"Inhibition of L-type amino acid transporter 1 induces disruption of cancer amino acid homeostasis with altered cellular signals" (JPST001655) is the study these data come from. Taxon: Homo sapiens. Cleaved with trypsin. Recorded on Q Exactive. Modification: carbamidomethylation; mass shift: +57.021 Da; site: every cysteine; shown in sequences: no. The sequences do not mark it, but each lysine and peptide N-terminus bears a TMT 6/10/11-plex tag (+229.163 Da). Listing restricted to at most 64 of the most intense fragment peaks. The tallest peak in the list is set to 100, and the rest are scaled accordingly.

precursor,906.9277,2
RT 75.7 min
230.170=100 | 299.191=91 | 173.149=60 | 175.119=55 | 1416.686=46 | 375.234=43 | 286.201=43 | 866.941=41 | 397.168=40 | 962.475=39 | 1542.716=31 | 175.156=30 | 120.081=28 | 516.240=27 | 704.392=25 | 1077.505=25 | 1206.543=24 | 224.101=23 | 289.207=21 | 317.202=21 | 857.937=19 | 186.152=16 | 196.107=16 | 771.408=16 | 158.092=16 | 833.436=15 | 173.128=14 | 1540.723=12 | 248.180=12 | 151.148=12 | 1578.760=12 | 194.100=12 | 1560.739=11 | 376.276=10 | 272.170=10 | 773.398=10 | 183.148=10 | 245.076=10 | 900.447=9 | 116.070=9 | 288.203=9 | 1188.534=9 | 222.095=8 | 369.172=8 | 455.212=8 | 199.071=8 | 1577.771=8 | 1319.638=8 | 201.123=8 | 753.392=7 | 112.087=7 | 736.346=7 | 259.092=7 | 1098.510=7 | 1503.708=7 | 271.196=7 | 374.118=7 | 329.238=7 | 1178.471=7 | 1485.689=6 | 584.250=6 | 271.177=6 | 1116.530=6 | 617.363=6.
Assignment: S(ph)PLEDEESLESIR 0.99
Modified residues: phosphorylation on S1 | Molecular formula: C70[13C]4H123N17[15N]O32P | Calculated monoisotopic mass: 1811.8393 Da | Error: +0.9 ppm | Bond coverage: 11 of 12 | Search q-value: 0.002 | Source protein: Claspin (CLSPN, Q9HAW4) | Protein positions: 225-237 | Species: Homo sapiens | Neutral mass: 1811.841 Da | Peptide ends: one end was not made by the enzyme | Order not shown by the fragments: L9-E10
Labelled peaks: immonium R-NH3 = 112.087; y1-NH3+ = 158.092; y1+ = 175.119; tag ion = 230.170; y2-NH3+ = 271.177; y2+ = 288.203; a1+ = 369.172; internal EDE = 374.118; y3+ = 375.234; b1+ = 397.168; internal PLED = 455.212; y5+ = 617.363; y6+ = 704.392; b4+ = 736.346; b5-H3PO4+ = 753.392; y7+ = 833.436; prec-H3PO4++ = 857.937; y8+ = 962.475; y9+ = 1077.505; b8-H3PO4+ = 1098.510; b8-H2O+ = 1178.471; y10-H2O+ = 1188.534; y10+ = 1206.543; y11+ = 1319.638; y12+ = 1416.686